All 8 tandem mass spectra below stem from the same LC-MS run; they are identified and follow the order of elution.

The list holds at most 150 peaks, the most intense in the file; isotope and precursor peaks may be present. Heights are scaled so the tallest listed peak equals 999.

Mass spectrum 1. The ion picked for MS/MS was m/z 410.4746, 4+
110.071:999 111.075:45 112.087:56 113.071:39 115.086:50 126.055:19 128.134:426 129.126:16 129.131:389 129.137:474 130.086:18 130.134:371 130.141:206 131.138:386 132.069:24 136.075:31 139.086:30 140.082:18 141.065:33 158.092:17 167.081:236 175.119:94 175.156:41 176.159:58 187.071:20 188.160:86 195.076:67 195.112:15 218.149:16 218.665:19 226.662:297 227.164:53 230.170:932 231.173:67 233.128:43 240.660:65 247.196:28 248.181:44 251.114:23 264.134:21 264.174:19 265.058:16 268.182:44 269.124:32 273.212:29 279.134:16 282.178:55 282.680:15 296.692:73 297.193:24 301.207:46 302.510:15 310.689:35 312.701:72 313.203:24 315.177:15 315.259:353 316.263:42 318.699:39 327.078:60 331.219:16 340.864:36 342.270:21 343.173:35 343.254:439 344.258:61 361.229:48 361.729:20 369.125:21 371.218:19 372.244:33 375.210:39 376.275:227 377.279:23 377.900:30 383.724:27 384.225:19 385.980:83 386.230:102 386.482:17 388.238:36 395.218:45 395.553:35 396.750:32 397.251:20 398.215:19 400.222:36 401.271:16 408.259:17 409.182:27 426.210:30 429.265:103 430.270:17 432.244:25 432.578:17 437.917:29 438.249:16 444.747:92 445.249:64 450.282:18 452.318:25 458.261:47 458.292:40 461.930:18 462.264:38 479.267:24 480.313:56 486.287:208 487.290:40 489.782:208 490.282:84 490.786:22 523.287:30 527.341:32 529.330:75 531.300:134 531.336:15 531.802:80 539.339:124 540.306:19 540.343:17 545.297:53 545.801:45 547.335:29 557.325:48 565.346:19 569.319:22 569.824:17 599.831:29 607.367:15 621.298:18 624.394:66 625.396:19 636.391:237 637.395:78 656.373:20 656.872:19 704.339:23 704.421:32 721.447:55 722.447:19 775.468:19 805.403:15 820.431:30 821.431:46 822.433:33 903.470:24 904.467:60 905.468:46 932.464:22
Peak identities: 376.275 y1 +K[+229.1629] | 539.339 y2 +Y | 636.391 y3 +P | 318.699 y3²⁺ | 396.750 y4²⁺ +R | 489.782 y6²⁺ +GE | 343.254 b1 +[+229.1629]-I | 480.313 b2 +H | 240.660 b2²⁺ | 775.468 y4-NH3 | 388.238 y4-NH3²⁺ | 531.300 y7-H3PO4²⁺ | 599.831 y8-H3PO4²⁺ | 282.178 b3-H3PO4²⁺ | 310.689 b4-H3PO4²⁺ | 375.210 b5-H3PO4²⁺ | 315.259 a1 | 452.318 a2 | 385.980 p-H3PO4⁴⁺ | 187.071 internal-GE | 343.173 internal-GER | 110.071 imm H | 112.087 imm R-NH3 | 136.075 imm Y | 230.170 whole tag | 128.134 reporter | 129.126 reporter | 129.131 reporter | 129.137 reporter | 130.134 reporter | 130.141 reporter | 131.138 reporter | 111.075 imm H isotope | 231.173 whole tag isotope | 282.680 b3-H3PO4²⁺ isotope | 316.263 a1 isotope | 344.258 b1 isotope | 377.279 y1 isotope | 386.230 p-H3PO4⁴⁺ isotope | 386.482 p-H3PO4⁴⁺ 2nd isotope | 397.251 y4²⁺ isotope | 490.282 y6²⁺ isotope | 490.786 y6²⁺ 2nd isotope | 531.802 y7-H3PO4²⁺ isotope | 540.343 y2 isotope | 637.395 y3 isotope
Sequence: [+229.1629]-IHT[+79.9663]GERPYK[+229.1629] (90%)
Order not fixed by the main ion series: G4-E5

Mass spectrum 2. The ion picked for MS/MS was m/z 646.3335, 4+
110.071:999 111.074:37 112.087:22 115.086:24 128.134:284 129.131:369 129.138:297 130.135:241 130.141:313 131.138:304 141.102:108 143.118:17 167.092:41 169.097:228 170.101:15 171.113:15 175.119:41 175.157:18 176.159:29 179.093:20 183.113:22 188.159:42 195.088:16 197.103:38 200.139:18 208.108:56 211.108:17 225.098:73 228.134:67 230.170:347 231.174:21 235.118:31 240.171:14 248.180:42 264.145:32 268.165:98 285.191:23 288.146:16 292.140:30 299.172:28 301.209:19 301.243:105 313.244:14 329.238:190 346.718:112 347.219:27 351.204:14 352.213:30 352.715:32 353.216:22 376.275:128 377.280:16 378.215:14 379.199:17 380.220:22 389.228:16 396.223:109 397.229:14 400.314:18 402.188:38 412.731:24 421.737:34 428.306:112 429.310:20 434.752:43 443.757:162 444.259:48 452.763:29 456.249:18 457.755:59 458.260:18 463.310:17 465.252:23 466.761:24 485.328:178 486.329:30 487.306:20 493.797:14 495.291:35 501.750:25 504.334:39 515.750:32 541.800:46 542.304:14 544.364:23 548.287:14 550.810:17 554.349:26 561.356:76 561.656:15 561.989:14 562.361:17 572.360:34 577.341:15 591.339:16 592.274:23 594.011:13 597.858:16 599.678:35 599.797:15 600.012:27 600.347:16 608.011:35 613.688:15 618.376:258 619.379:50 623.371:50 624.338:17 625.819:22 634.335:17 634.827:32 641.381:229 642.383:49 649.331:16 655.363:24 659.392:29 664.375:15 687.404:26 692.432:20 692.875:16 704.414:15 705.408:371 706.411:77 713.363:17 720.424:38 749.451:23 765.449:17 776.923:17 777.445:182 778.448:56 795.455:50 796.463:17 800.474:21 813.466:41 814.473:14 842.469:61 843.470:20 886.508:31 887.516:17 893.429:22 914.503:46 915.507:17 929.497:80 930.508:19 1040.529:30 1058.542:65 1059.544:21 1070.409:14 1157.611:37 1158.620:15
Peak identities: 376.275 y1 +K[+229.1629] | 504.334 y2 +Q | 561.356 y3 +G | 618.376 y4 +G | 705.408 y5 +S | 842.469 y6 +H | 421.737 y6²⁺ | 929.497 y7 +S | 465.252 y7²⁺ | 1058.542 y8 +E | 1157.611 y9 +V | 692.875 y11²⁺ +VQ | 776.923 y13²⁺ +PA | 329.238 b1 +[+229.1629]-V | 428.306 b2 +V | 485.328 b3 +G | 572.360 b4 +S | 893.429 b7 +S[+79.9663]PG | 515.750 b8²⁺ +H | 599.797 b10²⁺ +PA | 649.331 b11²⁺ +V | 713.363 b12²⁺ +Q | 487.306 y2-NH3 | 687.404 y5-H2O | 412.731 y6-H2O²⁺ | 456.249 y7-H2O²⁺ | 1040.529 y8-H2O | 634.335 y10-H2O²⁺ | 634.827 y10-NH3²⁺ | 554.349 b4-H2O | 641.381 b5-H3PO4 | 795.455 b7-H3PO4 | 466.761 b8-H3PO4²⁺ | 550.810 b10-H3PO4²⁺ | 664.375 b12-H3PO4²⁺ | 301.243 a1 | 400.314 a2 | 544.364 a4 | 141.102 internal-PA-CO | 143.118 internal-AV-CO | 167.092 internal-GH-CO | 169.097 internal-PA | 171.113 internal-AV | 195.088 internal-GH | 197.103 internal-SH-CO | 200.139 internal-VQ-CO | 225.098 internal-SH | 228.134 internal-VQ | 235.118 internal-HP | 268.165 internal-PAV | 292.140 internal-PGH | 299.172 internal-AVQ | 396.223 internal-PAVQ | 495.291 internal-PAVQV | 624.338 internal-PAVQVE | 110.071 imm H | 230.170 whole tag | 128.134 reporter | 129.131 reporter | 129.138 reporter | 130.135 reporter | 130.141 reporter | 131.138 reporter | 111.074 imm H isotope | 170.101 internal-PA isotope | 231.174 whole tag isotope | 377.280 y1 isotope | 397.229 internal-PAVQ isotope | 429.310 b2 isotope | 486.329 b3 isotope | 562.361 y3 isotope | 619.379 y4 isotope | 642.383 b5-H3PO4 isotope | 706.411 y5 isotope | 796.463 b7-H3PO4 isotope | 843.470 y6 isotope | 930.508 y7 isotope | 1059.544 y8 isotope | 1158.620 y9 isotope
Sequence: [+229.1629]-VVGSS[+79.9663]PGHPAVQVESHSGGQK[+229.1629] (98%)
Source protein: BRD4-interacting chromatin-remodeling complex-associated protein-like (BICRAL, Q6AI39)
Order not fixed by the main ion series: S5-G7, P9-A10

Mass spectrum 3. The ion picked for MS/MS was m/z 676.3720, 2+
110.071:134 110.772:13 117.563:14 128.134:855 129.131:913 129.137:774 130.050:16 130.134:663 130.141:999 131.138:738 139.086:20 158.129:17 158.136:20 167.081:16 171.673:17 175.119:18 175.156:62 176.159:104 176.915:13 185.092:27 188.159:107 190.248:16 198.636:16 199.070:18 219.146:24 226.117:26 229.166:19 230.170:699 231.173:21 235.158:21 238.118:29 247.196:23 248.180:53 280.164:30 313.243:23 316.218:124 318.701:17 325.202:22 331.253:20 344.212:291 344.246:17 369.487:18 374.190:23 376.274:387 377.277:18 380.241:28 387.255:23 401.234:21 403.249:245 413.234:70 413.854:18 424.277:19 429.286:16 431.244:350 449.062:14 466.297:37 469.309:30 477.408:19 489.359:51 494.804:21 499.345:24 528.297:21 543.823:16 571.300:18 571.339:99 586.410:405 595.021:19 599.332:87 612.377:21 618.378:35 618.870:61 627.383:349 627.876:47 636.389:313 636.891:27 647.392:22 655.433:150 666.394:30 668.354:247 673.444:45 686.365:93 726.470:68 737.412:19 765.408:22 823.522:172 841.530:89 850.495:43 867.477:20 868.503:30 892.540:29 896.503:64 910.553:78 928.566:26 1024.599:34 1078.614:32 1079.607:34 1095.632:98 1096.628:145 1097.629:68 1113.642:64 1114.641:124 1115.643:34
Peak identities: 376.274 y1 +K[+229.1629] | 489.359 y2 +L | 586.410 y3 +P | 344.212 b1 +[+229.1629]-N | 431.244 b2 +S | 528.297 b3 +P | 599.332 b4 +A | 655.433 y4-H3PO4 | 726.470 y5-H3PO4 | 823.522 y6-H3PO4 | 910.553 y7-H3PO4 | 413.234 b2-H2O | 668.354 b5-H3PO4 | 765.408 b6-H3PO4 | 316.218 a1 | 403.249 a2 | 571.339 a4 | 627.383 p-H3PO4²⁺ | 167.081 internal-SP-H2O | 185.092 internal-SP | 230.170 whole tag | 128.134 reporter | 129.131 reporter | 129.137 reporter | 130.134 reporter | 130.141 reporter | 131.138 reporter | 231.173 whole tag isotope | 377.277 y1 isotope
Sequence: [+229.1629]-NSPAS[+79.9663]PLK[+229.1629] (99%)
Source protein: A-kinase anchor protein 10, mitochondrial (AKAP10, O43572)
Order not fixed by the main ion series: none

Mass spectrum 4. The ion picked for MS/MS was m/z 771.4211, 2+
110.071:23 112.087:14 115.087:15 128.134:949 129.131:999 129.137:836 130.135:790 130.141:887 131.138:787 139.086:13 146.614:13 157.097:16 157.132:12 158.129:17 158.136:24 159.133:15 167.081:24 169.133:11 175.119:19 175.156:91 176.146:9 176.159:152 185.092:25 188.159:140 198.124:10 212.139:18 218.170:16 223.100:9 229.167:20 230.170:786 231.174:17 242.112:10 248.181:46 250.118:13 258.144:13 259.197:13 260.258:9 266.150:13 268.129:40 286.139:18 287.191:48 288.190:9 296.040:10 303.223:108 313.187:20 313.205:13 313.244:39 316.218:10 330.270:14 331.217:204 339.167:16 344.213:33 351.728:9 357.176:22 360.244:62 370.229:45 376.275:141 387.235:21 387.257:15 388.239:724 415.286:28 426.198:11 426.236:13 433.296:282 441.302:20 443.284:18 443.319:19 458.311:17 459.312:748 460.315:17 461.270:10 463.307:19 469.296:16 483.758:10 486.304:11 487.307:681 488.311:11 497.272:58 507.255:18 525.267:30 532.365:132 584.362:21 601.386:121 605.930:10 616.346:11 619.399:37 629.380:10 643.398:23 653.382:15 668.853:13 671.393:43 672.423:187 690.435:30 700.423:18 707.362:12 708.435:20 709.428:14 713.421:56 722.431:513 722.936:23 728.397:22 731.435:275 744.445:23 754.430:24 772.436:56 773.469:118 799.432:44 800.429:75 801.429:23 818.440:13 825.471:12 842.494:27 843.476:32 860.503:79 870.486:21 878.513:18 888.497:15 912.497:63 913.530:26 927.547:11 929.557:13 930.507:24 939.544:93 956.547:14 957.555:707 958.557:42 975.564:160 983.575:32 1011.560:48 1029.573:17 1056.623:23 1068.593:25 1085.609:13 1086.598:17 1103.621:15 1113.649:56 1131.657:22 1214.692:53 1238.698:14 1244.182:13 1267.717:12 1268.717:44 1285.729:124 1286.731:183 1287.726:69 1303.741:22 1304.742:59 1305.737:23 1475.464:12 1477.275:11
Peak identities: 376.275 y1 +K[+229.1629] | 433.296 y2 +G | 532.365 y3 +V | 331.217 b1 +[+229.1629]-T | 388.239 b2 +G | 487.307 b3 +V | 584.362 b4 +P | 671.393 b5 +S | 843.476 b7 +TA | 415.286 y2-H2O | 601.386 y4-H3PO4 | 672.423 y5-H3PO4 | 773.469 y6-H3PO4 | 387.235 y6-H3PO4²⁺ | 860.503 y7-H3PO4 | 957.555 y8-H3PO4 | 1056.623 y9-H3PO4 | 1113.649 y10-H3PO4 | 370.229 b2-H2O | 469.296 b3-H2O | 653.382 b5-H2O | 754.430 b6-H2O | 825.471 b7-H2O | 912.497 b8-H3PO4 | 1011.560 b9-H3PO4 | 1068.593 b10-H3PO4 | 303.223 a1 | 360.244 a2 | 459.312 a3 | 643.398 a5 | 722.431 p-H3PO4²⁺ | 157.097 internal-GV | 167.081 internal-PS-H2O | 185.092 internal-PS | 268.129 internal-PST-H2O | 286.139 internal-PST | 357.176 internal-PSTA | 230.170 whole tag | 128.134 reporter | 129.131 reporter | 129.137 reporter | 130.135 reporter | 130.141 reporter | 131.138 reporter | 231.174 whole tag isotope | 460.315 a3 isotope | 488.311 b3 isotope | 722.936 p-H3PO4²⁺ isotope | 958.557 y8-H3PO4 isotope
Sequence: [+229.1629]-TGVPSTAS[+79.9663]VGK[+229.1629] (90%); or [+229.1629]-TGVPST[+79.9663]ASVGK[+229.1629] (10%)
The doubt is over which residue is modified.
Source protein: Protein ITPRID2 (ITPRID2, P28290)
Order not fixed by the main ion series: T6-A7

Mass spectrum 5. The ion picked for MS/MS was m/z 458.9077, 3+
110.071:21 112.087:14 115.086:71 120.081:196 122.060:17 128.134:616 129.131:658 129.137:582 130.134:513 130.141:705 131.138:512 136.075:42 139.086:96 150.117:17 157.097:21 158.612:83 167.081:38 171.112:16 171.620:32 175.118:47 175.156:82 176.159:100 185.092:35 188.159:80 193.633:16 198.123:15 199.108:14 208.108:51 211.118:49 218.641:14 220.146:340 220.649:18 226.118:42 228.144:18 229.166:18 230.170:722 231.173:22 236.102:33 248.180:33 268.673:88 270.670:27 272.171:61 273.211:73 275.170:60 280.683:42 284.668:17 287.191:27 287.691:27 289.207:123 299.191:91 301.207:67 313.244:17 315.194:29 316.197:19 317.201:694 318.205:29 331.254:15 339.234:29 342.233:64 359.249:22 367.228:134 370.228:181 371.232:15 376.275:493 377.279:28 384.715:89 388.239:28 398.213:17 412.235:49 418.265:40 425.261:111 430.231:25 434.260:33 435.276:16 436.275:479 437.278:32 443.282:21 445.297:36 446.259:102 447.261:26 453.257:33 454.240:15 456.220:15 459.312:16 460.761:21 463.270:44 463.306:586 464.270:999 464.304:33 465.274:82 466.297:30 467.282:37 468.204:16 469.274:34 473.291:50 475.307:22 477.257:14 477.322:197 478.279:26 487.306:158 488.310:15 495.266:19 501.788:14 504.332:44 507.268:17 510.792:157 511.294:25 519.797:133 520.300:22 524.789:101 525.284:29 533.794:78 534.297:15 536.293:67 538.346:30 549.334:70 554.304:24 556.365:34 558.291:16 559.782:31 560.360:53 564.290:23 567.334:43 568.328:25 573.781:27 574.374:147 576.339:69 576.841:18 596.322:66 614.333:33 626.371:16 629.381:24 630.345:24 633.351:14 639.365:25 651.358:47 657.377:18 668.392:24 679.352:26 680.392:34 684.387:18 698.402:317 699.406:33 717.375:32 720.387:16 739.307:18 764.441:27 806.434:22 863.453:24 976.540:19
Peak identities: 376.275 y1 +K[+229.1629] | 463.306 y2 +S | 560.360 y3 +P | 280.683 y3²⁺ | 456.220 y6²⁺ +PSS[+79.9663] | 317.201 b1 +[+229.1629]-S | 464.270 b2 +F | 359.249 y1-NH3 | 445.297 y2-H2O | 272.171 y3-NH3²⁺ | 629.381 y4-H3PO4 | 315.194 y4-H3PO4²⁺ | 446.259 b2-H2O | 630.345 b4-H2O | 717.375 b5-H3PO4 | 289.207 a1 | 436.275 a2 | 157.097 internal-PS-CO | 167.081 internal-PS-H2O | 185.092 internal-PS | 120.081 imm F | 230.170 whole tag | 128.134 reporter | 129.131 reporter | 129.137 reporter | 130.134 reporter | 130.141 reporter | 131.138 reporter | 231.173 whole tag isotope | 318.205 b1 isotope | 377.279 y1 isotope | 437.278 a2 isotope | 447.261 b2-H2O isotope | 465.274 b2 isotope
Sequence: [+229.1629]-SFPSS[+79.9663]PSK[+229.1629] (95%); or [+229.1629]-SFPS[+79.9663]SPSK[+229.1629] (5%)
The doubt is over which residue is modified.
Source protein: Histone-lysine N-methyltransferase EHMT2 (EHMT2, Q96KQ7)
Order not fixed by the main ion series: P3-S5

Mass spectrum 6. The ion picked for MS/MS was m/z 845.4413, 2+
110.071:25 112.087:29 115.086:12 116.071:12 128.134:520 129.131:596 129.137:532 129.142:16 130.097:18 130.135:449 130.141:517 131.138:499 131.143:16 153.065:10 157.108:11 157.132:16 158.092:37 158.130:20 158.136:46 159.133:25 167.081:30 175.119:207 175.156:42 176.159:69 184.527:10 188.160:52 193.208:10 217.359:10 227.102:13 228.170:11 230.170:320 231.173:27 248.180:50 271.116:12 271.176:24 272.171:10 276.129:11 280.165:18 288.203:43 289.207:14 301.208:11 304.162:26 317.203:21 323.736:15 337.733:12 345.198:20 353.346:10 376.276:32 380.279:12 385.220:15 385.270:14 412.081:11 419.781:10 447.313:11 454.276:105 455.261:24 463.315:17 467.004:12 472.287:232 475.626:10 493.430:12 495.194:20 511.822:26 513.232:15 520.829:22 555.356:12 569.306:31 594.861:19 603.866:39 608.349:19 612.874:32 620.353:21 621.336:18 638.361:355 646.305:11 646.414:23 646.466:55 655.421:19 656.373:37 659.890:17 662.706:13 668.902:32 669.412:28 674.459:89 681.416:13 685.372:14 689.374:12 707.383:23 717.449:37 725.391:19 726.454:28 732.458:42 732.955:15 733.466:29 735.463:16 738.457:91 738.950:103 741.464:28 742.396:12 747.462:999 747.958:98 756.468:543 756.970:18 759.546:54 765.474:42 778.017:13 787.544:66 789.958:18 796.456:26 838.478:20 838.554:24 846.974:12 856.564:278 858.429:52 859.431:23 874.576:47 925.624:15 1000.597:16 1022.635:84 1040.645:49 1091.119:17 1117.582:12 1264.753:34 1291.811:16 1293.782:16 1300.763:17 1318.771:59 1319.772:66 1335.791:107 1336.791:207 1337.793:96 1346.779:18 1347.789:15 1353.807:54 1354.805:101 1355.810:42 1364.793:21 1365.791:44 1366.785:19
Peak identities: 175.119 y1 +R | 288.203 y2 +L | 472.287 y4 +PS | 317.203 b1 +[+229.1629]-S | 674.459 b2 +K[+229.1629] | 787.544 b3 +L | 157.108 y1-H2O | 158.092 y1-NH3 | 271.176 y2-NH3 | 454.276 y4-H2O | 455.261 y4-NH3 | 638.361 y6-H3PO4 | 856.564 b4-H3PO4 | 646.466 a2 | 759.546 a3 | 796.456 p-H3PO4²⁺ | 112.087 imm R-NH3 | 230.170 whole tag | 128.134 reporter | 129.131 reporter | 129.137 reporter | 129.142 reporter | 130.135 reporter | 130.141 reporter | 131.138 reporter | 131.143 reporter | 231.173 whole tag isotope | 289.207 y2 isotope
Sequence: [+229.1629]-SK[+229.1629]LS[+79.9663]PS[+79.9663]PSLR (95%)
Source protein: Zinc finger CCCH domain-containing protein 13 (ZC3H13, Q5T200)
Order not fixed by the main ion series: S4-S6, P7-S8

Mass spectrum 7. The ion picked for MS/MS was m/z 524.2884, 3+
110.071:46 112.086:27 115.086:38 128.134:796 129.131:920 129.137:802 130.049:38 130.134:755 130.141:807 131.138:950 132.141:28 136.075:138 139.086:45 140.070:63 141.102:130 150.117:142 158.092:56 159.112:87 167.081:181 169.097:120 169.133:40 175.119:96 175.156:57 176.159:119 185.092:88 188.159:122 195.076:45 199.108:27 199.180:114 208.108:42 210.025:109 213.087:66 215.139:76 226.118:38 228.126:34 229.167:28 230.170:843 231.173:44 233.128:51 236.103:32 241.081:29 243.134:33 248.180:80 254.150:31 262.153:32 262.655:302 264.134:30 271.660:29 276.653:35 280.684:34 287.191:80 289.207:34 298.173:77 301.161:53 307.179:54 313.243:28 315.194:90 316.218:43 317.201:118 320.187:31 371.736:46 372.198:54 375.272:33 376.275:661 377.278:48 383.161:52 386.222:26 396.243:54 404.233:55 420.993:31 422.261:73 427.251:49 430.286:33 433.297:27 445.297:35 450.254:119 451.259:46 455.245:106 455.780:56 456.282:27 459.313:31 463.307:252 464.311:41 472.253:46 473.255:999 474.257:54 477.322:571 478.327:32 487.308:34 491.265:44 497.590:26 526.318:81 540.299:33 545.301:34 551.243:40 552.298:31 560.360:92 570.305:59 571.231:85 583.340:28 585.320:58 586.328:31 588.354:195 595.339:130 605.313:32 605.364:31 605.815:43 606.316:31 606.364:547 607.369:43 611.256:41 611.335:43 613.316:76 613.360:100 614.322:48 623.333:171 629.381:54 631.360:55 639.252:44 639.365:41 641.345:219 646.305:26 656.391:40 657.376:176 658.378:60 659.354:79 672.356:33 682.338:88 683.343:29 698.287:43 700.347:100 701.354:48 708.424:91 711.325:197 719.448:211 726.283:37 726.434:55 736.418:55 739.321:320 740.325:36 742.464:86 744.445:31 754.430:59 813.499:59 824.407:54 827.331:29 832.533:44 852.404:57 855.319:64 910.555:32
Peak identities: 376.275 y1 +K[+229.1629] | 477.322 y2 +T | 606.364 y3 +E | 719.448 y4 +I | 832.533 y5 +L | 317.201 b1 +[+229.1629]-S | 404.233 b2 +S | 571.231 b3 +S[+79.9663] | 739.321 b5 +PA | 852.404 b6 +L | 459.313 y2-H2O | 588.354 y3-H2O | 386.222 b2-H2O | 473.255 b3-H3PO4 | 570.305 b4-H3PO4 | 641.345 b5-H3PO4 | 754.430 b6-H3PO4 | 289.207 a1 | 711.325 a5 | 824.407 a6 | 427.251 internal-ALIE | 230.170 whole tag | 128.134 reporter | 129.131 reporter | 129.137 reporter | 130.134 reporter | 130.141 reporter | 131.138 reporter | 132.141 reporter isotope | 231.173 whole tag isotope | 377.278 y1 isotope | 474.257 b3-H3PO4 isotope | 478.327 y2 isotope | 607.369 y3 isotope | 740.325 b5 isotope
Sequence: [+229.1629]-SSS[+79.9663]PALIETK[+229.1629] (98%)
Source protein: Adenylate cyclase type 3 (ADCY3, O60266)
Order not fixed by the main ion series: P4-A5

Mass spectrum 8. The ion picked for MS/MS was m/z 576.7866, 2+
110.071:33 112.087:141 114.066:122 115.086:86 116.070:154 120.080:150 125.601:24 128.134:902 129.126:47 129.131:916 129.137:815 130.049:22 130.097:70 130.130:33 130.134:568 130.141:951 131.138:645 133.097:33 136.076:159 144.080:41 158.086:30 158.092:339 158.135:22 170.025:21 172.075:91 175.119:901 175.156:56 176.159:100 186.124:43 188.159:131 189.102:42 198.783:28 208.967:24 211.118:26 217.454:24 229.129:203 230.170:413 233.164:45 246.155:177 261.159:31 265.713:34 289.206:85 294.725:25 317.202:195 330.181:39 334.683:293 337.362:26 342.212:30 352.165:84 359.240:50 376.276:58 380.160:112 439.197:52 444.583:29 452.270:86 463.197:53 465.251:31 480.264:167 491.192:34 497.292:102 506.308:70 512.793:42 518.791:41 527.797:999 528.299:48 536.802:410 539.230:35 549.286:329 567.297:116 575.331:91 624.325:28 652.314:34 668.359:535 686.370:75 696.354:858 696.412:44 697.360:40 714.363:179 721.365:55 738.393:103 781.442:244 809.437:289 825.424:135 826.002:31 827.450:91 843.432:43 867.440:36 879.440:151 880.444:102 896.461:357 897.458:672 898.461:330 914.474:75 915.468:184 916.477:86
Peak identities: 175.119 y1 +R | 246.155 y2 +A | 359.240 y3 +I | 506.308 y4 +F | 317.202 b1 +[+229.1629]-S | 480.264 b2 +Y | 158.092 y1-NH3 | 229.129 y2-NH3 | 342.212 y3-NH3 | 738.393 y6-H3PO4 | 549.286 b3-H3PO4 | 696.354 b4-H3PO4 | 809.437 b5-H3PO4 | 289.206 a1 | 452.270 a2 | 527.797 p-H3PO4²⁺ | 233.164 internal-FI-CO | 261.159 internal-FI | 112.087 imm R-NH3 | 120.080 imm F | 136.076 imm Y | 230.170 whole tag | 128.134 reporter | 129.126 reporter | 129.131 reporter | 129.137 reporter | 130.130 reporter | 130.134 reporter | 130.141 reporter | 131.138 reporter | 528.299 p-H3PO4²⁺ isotope | 697.360 b4-H3PO4 isotope
Sequence: [+229.1629]-SYS[+79.9663]FIAR (99%)
Source protein: Calcium homeostasis endoplasmic reticulum protein (CHERP, Q8IWX8)
Order not fixed by the main ion series: none

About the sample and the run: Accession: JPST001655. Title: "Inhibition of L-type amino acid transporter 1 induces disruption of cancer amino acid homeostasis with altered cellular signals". Sample source (organism): Homo sapiens. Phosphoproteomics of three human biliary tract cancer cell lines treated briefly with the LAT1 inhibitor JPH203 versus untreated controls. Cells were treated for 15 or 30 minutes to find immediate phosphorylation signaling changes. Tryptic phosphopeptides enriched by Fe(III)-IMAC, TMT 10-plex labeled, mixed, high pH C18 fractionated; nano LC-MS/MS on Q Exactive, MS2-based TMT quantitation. Enzyme used for proteolysis: trypsin. MS instrument: Q Exactive.